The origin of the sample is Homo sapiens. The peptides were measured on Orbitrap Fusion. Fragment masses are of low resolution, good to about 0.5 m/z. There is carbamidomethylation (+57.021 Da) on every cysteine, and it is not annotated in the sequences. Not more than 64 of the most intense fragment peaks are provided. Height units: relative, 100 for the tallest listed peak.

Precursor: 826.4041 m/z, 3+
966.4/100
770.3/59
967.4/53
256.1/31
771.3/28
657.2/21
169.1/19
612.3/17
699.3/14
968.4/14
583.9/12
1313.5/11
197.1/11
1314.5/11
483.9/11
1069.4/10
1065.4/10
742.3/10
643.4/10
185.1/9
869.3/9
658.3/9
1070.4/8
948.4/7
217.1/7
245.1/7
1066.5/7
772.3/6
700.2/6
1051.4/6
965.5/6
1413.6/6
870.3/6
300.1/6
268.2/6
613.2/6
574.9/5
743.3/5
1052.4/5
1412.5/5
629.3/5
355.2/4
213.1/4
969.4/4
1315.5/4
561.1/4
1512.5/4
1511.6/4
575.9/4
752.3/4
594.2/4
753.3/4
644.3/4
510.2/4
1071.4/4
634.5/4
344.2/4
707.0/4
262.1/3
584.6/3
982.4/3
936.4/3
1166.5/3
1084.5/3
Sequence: FNEEHIPDSPFVVPVASPSGDAR(+10) (prob. 0.99)
Modified residues: a heavy SILAC label on R23
Chemical formula: C104[13C]6H163N25[15N]4O36
Precursor error: +0.3 ppm
Share of listed intensity explained: 71%
Neutral mass: 2476.190 Da
Stretches of unproven order: F1-N2, E3-H5, I6-D8, V15-A16, P18-D21
Matched peaks: 185.1 is y1, 256.1 is y2, 612.3 is y6, 699.3 is y7, 869.3 is y9, 966.4 is y10, 483.9 is y10²⁺, 1065.4 is y11, 262.1 is b2, 657.2 is b5, 982.4 is b8, 1069.4 is b9, 1166.5 is b10, 583.9 is b10²⁺, 1313.5 is b11, 1412.5 is b12, 707.0 is b12²⁺, 1511.6 is b13, 594.2 is y6-H2O, 948.4 is y10-H2O, 245.1 is b2-NH3, 1051.4 is b9-H2O, 742.3 is a6, 770.3 is y8 or b6, 613.2 is y6+i, 658.3 is b5+i, 700.2 is y7+i, 870.3 is y9+i, 967.4 is y10+i, 1066.5 is y11+i, 1070.4 is b9+i, 1314.5 is b11+i, 1512.5 is b13+i